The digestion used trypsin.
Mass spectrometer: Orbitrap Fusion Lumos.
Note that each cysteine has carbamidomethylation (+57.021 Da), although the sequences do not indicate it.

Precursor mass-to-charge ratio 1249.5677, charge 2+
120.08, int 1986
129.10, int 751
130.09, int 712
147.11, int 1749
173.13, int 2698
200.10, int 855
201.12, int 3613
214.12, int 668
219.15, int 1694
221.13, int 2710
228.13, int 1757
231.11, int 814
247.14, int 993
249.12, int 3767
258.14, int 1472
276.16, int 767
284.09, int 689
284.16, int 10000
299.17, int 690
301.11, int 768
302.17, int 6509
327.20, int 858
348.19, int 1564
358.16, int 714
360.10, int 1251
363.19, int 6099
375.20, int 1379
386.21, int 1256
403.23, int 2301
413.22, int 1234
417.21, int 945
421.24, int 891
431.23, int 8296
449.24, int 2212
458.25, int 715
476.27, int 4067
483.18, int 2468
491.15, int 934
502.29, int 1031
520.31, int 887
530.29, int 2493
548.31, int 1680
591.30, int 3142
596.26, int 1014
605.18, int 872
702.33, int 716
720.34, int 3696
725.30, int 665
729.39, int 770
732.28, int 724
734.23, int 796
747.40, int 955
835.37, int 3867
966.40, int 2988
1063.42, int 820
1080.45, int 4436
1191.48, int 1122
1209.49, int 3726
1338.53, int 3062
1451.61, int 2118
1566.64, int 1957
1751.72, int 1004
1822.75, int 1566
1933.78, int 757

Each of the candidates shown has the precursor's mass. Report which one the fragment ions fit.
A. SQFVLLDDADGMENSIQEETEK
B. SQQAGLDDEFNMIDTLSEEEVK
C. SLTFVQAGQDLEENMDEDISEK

C; SLTFVQAGQDLEENMDEDISEK. Looking at matched b and y ions, we get 2 for A, 2 for B and 20 for C.

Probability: 0.99
Peak identities: 120.08 is imm. F, 129.10 is y1-H2O, 130.09 is y1-NH3, 147.11 is y1, 173.13 is a2, 200.10 is internal-QA, 201.12 is b2, 219.15 is internal-FV-CO, 221.13 is internal-TF-CO, 228.13 is internal-VQ, 231.11 is internal-TF-H2O, 247.14 is internal-FV, 249.12 is internal-TF, 258.14 is y2-H2O, 276.16 is y2, 284.16 is b3-H2O, 299.17 is internal-VQA, 301.11 is internal-GQD, 302.17 is b3, 348.19 is internal-TFV, 358.16 is internal-DLE, 360.10 is internal-DED, 363.19 is y3, 375.20 is internal-FVQ, 421.24 is a4, 431.23 is b4-H2O, 449.24 is b4, 476.27 is y4, 491.15 is internal-MDED, 520.31 is a5, 530.29 is b5-H2O, 548.31 is b5, 591.30 is y5, 702.33 is y6-H2O, 720.34 is y6, 729.39 is b7-H2O, 747.40 is b7, 835.37 is y7, 966.40 is y8, 1063.42 is y9-NH3, 1080.45 is y9, 1191.48 is y10-H2O, 1209.49 is y10, 1338.53 is y11, 1451.61 is y12, 1566.64 is y13, 1751.72 is y15, 1822.75 is y16, 1933.78 is y17-NH3